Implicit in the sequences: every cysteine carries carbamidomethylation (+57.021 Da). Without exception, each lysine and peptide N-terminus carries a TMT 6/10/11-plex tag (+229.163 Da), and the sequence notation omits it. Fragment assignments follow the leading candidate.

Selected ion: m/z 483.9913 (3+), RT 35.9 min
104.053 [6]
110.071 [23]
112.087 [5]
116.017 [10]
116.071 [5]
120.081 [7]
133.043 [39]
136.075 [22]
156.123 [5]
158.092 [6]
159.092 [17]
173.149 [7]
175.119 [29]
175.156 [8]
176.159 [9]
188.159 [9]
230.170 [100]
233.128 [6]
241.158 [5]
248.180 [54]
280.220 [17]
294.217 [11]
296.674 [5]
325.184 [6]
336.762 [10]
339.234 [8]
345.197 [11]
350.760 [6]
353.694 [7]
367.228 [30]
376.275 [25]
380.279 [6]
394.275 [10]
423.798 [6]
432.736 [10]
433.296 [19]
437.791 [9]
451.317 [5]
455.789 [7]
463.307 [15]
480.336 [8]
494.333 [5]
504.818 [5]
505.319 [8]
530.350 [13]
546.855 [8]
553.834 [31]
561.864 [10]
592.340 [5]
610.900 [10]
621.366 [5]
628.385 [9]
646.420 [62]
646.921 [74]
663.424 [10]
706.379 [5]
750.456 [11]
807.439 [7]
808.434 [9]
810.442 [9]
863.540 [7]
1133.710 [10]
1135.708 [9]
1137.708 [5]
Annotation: y1 (376.275); y2 (463.307); y4 (663.424); y5 (750.456); y6 (863.540); b1++ (294.217); b2++ (350.760); b3++ (394.275); b4++ (437.791); b5++ (494.333); whole tag (230.170)
Peptide call: KLSSLSK
Certainty: strong
Mods: only the fixed ones | Precursor mass error: -1.0 ppm | Explained intensity: 23% | Bonds covered: 6 of 6 | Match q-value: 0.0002 | Order not shown by the fragments: none

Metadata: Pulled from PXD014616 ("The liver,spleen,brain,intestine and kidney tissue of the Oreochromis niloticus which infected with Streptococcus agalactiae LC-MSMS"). The specimen is from Oreochromis niloticus niloticus. Sample details: fraction: 10. Proteins were digested with trypsin. Instrument: Q Exactive, HCD.